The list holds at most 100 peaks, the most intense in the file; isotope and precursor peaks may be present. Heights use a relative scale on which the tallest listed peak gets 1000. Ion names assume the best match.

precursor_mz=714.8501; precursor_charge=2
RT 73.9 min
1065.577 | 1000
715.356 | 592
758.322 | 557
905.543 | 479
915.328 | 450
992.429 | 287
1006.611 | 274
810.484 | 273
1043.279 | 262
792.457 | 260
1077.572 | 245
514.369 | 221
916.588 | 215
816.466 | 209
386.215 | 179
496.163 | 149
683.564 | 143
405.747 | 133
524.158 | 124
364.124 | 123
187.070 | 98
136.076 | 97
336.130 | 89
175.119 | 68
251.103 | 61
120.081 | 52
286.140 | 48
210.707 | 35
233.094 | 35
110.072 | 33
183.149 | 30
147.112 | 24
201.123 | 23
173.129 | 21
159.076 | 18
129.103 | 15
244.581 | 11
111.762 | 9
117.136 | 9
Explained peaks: 110.072 (Imm-H), 136.076 (Imm-Y), 175.119 (y_1), 336.130 (a_3), 364.124 (b_3), 496.163 (a_4), 514.369 (y_4), 524.158 (b_4), 792.457 (y_6), 905.543 (y_7), 915.328 (b_7), 1065.577 (y_8)
Sequence: (pyro)-QDHC(cam)LYDLLIR
Conf.: 99%
Modifications: cyclisation to pyroglutamate on the N-terminus and carbamidomethylation on C4
Molecular formula: C63H97N17O19S
Precursor error: -0.8 ppm
Share of listed intensity explained: 44%
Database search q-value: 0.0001
Taxon: Chlamydomonas reinhardtii

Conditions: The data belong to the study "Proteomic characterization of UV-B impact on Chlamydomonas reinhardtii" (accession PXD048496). The sample was obtained from Chlamydomonas reinhardtii. Experimental condition: material: cells, membrane-enriched pellet; treatment: control (UV-B blocked); time: 16 h; medium: High Salt Medium. The enzyme used for digestion was trypsin. Mass spectrometer: Q Exactive HF.